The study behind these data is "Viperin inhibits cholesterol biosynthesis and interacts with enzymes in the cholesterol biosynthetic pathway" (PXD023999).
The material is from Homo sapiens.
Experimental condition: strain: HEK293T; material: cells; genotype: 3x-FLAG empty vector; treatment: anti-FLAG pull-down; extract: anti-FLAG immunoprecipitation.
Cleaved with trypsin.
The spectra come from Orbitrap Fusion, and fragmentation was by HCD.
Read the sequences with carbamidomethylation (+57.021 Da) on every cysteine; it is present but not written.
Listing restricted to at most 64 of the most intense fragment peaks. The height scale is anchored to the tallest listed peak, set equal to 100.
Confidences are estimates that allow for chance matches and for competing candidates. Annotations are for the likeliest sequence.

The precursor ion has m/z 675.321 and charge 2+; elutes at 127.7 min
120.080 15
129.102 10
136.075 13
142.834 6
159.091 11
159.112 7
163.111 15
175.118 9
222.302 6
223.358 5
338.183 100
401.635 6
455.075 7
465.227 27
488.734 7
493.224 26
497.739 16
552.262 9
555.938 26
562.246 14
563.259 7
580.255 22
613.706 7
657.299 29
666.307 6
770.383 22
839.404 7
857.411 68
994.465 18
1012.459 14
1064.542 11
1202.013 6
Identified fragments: y1 +R at 175.118, y2 +Y at 338.183, y5 +FGD at 657.299, y6 +L at 770.383, y7 +S at 857.411, y8 +H at 994.465, y8²⁺ at 497.739, y9²⁺ +M at 563.259, b4 at 493.224, b5 +S at 580.255, b9 at 1012.459, y7-H2O at 839.404, y8-H2O²⁺ at 488.734, b5-H2O at 562.246, a4 at 465.227, a5 at 552.262, prec-H2O²⁺ at 666.307, imm. F at 120.080, imm. Y at 136.075
Peptide matches:
1. [Gln->pyro-Glu]-QLMHSLFGDYR 99%
Modified residues: cyclisation to pyroglutamate on the N-terminus
Formula: C61H88N16O17S
Source protein: UPF0488 protein C8orf33 (C8orf33, Q9H7E9)
Residues: 157-167
Species: Homo sapiens
Residues whose order the peaks leave open: Q1-L2, F7-D9